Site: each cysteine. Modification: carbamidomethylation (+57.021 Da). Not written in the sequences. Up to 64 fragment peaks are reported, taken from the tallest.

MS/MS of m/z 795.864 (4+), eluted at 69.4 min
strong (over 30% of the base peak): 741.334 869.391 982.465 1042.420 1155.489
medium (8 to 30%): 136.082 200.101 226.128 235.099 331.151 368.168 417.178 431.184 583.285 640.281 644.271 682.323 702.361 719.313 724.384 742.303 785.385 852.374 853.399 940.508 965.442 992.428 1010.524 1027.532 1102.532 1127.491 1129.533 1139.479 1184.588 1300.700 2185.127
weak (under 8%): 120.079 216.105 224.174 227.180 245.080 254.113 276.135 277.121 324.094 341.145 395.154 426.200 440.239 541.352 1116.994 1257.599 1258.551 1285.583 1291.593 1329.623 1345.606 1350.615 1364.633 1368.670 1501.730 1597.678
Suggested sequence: YCGFREDNIPQLEDVSQFLQTCTGFR
Probability correct: 90%
Other possibilities: n/a
Mods: only the fixed ones; Monoisotopic mass: 3179.4441 Da; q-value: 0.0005; Precursor neutral mass: 3179.427 Da
Peaks accounted for: 120.08 (imm(F)) | 245.08 (int. ED) | 276.14 (int. QF) | 324.09 (b(2)) | 426.20 (y(7)-18(2+)) | 640.28 (y(5)) | 741.33 (y(6)) | 852.37 (y(7)-17) | 869.39 (y(7)) | 965.44 (y(8)-17) | 982.47 (y(8)) | 1042.42 (b(8)) | 1127.49 (a(9)) | 1129.53 (y(9)) | 1155.49 (b(9)) | 1184.59 (y(20)(2+)) | 1257.60 (y(10))

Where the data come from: Protease: trypsin.